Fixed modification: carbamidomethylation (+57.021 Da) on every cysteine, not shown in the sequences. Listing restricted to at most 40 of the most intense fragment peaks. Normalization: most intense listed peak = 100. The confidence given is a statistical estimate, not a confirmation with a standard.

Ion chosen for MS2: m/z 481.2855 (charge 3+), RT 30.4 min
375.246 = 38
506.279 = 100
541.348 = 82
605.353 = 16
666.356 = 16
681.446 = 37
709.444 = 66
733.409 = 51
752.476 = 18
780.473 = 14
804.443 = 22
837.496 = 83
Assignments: y4+ (506.279), y5+ +V (605.353), y7+ +AG (733.409), y8+ +A (804.443), b5+ (541.348), b7+ +PA (709.444), b8+ +A (780.473), b9+ +G (837.496), a7+ (681.446)
Proposed peptide: IRITGPAAGVMTVR
Posterior probability: 0.90
Calculated monoisotopic mass: 1440.8235 Da | Precursor mass error: +7.7 ppm | Share of listed intensity explained: 87% | Backbone bonds with an ion: 6 of 13 | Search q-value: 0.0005 | Order taken from the database: I1-G5, M11-R14

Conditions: Origin (species): Arabidopsis thaliana. Recorded for this sample: strain: Col-0; time: 2.5 weeks growth; medium: soil, 16 hour photoperiod. The proteins were cleaved with trypsin. Data acquired on Q Exactive.